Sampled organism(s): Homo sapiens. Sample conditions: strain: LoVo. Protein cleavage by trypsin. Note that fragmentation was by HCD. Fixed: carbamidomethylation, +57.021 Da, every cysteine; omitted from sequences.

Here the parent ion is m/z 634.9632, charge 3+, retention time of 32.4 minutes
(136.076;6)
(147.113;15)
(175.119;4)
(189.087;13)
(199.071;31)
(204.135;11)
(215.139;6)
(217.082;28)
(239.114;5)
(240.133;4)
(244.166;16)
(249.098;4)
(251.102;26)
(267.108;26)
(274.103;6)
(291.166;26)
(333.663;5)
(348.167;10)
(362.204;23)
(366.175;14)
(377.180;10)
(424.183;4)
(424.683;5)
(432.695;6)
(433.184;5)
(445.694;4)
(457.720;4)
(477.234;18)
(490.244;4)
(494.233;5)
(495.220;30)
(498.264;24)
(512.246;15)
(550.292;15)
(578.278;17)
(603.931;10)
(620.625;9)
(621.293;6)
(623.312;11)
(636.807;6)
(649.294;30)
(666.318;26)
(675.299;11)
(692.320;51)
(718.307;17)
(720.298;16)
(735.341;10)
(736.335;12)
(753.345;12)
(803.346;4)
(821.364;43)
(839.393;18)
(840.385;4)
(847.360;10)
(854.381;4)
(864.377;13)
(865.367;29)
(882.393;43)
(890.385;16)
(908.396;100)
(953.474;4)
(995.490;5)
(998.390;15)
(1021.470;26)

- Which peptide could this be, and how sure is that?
  HEVEK[Carbamyl]SEISENTDASGK (confidence 99%)

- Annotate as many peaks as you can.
  147.11 y1 | 189.09 internal SE-CO | 199.07 internal SE-H2O | 204.14 y2 | 217.08 internal SE | 239.11 y5^2+ | 249.10 b2-H2O | 267.11 b2 | 274.10 internal DAS | 291.17 y3 | 333.66 b5^2+ | 348.17 b3-H2O | 362.20 y4 | 366.18 b3 | 377.18 b6^2+ | 432.70 b7-H2O^2+ | 433.18 b7-NH3^2+ | 445.69 y9-H2O^2+ | 477.23 y5 | 495.22 b4 | 578.28 y6 | 649.29 b5-NH3 | 666.32 b5 | 675.30 y7-NH3 | 692.32 y7 | 735.34 b6-H2O | 736.34 b6-NH3 | 753.35 b6 | 803.35 y8-H2O | 821.36 y8 | 864.38 b7-H2O | 865.37 b7-NH3 | 882.39 b7 | 890.39 y9-H2O | 908.40 y9 | 995.49 b8 | 1021.47 y10

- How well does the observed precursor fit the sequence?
  Theory gives m/z 634.9607; the error is then +3.9 ppm.

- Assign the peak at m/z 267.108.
  The m/z 267.108 peak is b2, meaning the first 2 residues (HE), charge 1+.

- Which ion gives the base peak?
  The m/z 908.396 peak is y9, meaning the last 9 residues (SENTDASGK), charge 1+.